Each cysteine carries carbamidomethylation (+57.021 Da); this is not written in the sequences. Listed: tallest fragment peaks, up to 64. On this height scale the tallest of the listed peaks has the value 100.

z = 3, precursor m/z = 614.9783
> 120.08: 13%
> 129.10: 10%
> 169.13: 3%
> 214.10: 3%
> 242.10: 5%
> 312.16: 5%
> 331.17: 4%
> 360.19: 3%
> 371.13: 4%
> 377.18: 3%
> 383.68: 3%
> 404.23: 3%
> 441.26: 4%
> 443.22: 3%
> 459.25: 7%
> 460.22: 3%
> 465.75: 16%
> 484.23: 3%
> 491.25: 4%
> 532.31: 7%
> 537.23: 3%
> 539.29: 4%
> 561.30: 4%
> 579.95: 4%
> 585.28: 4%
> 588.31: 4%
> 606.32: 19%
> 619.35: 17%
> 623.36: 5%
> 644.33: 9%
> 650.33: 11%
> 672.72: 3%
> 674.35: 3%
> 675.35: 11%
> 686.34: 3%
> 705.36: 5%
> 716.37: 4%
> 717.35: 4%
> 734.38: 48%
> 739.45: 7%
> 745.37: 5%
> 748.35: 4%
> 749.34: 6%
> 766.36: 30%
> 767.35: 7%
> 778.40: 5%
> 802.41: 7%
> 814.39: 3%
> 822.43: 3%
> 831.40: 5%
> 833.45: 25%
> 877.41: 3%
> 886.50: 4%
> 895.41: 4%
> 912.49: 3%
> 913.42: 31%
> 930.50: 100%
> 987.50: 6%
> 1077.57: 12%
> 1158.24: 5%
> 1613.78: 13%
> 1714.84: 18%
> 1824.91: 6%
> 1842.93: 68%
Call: KTTGAFCFPVDSQTRK (confident)
Modifications: only the fixed ones | Error: +2.0 ppm | Share of listed intensity explained: 73% | Bonds covered: 10 of 15 | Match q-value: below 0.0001 | Neutral mass: 1841.913 Da
Labelled peaks: 930.50 -> y(8), 1842.93 -> prec, 734.38 -> y(6), 913.42 -> b(8), 766.36 -> b(7), 833.45 -> y(7), 606.32 -> b(6), 1714.84 -> y(15), 619.35 -> y(5), 465.75 -> y(8)²⁺, 1613.78 -> y(14), 120.08 -> imm(F), 1077.57 -> y(9), 129.10 -> y(1)-H2O, 459.25 -> b(5), 532.31 -> y(4), 749.34 -> b(7)-NH3, 312.16 -> internal PVD, 539.29 -> y(9)²⁺, 588.31 -> b(6)-H2O, 717.35 -> y(6)-NH3, 748.35 -> b(7)-H2O, 895.41 -> b(8)-H2O, 716.37 -> y(6)-H2O, 912.49 -> y(8)-H2O, 383.68 -> b(7)²⁺

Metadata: The analysed material came from Sus scrofa domesticus. Protein cleavage by trypsin. Measurements were performed with TripleTOF 5600 as the instrument.